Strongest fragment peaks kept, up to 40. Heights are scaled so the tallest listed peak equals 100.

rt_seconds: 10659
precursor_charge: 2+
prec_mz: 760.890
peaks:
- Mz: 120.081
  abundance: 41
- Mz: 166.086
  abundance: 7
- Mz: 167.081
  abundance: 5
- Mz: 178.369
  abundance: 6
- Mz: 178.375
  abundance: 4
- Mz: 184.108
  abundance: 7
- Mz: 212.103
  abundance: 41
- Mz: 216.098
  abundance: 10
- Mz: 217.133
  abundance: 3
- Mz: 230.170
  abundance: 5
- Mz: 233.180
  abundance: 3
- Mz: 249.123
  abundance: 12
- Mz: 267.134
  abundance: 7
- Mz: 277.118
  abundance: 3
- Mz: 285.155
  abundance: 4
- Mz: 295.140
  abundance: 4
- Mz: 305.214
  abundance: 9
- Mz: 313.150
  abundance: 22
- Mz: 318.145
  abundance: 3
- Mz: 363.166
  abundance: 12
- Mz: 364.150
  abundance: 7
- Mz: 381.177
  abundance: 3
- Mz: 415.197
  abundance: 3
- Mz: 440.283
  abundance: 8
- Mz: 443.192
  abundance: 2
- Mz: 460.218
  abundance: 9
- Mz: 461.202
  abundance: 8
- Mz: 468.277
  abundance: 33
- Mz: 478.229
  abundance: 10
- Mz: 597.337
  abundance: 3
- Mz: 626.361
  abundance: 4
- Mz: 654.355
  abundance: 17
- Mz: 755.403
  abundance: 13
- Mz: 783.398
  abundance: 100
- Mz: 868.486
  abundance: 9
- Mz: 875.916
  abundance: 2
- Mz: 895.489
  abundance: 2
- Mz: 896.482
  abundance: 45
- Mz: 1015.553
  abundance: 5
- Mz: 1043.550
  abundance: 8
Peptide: [+304.2071]-YWEIFPNTF, firm
Modifications: a TMTpro tag on the N-terminus
Molecular formula: C70[13C]7H102N12[15N]2O18
Cleavages seen: 8 of 8
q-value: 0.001
Protein match: Decorin (Dcn, P28654)
Position in protein: 331-339
Taxon: Mus musculus
Precursor neutral mass: 1519.765 Da
Residues the ladder does not order: none
Marked peaks: b3 at 783.398; b4 at 896.482; F immonium at 120.081; int(PN) at 212.103; b1 at 468.277; int(PNT) at 313.150; b2 at 654.355; a3 at 755.403; y2-H2O at 249.123; y3-H2O at 363.166; int(NT) at 216.098; y4 at 478.229; a4 at 868.486; cleaved tag at 305.214; y4-H2O at 460.218; y4-NH3 at 461.202; b5 at 1043.550; a1 at 440.283; y3-NH3 at 364.150; y1 at 166.086; y2 at 267.134; int(PN-CO) at 184.108; a5 at 1015.553; a2 at 626.361; int(PNT-H2O) at 295.140; y3 at 381.177

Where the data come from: Species sampled: Mus musculus. The sample: material: pancreas tissue; extract: phosphopeptide enrichment (Fe-NTA). Peptides were generated by digestion with trypsin. Tandem mass spectra were obtained on Orbitrap Fusion Lumos by means of HCD fragmentation.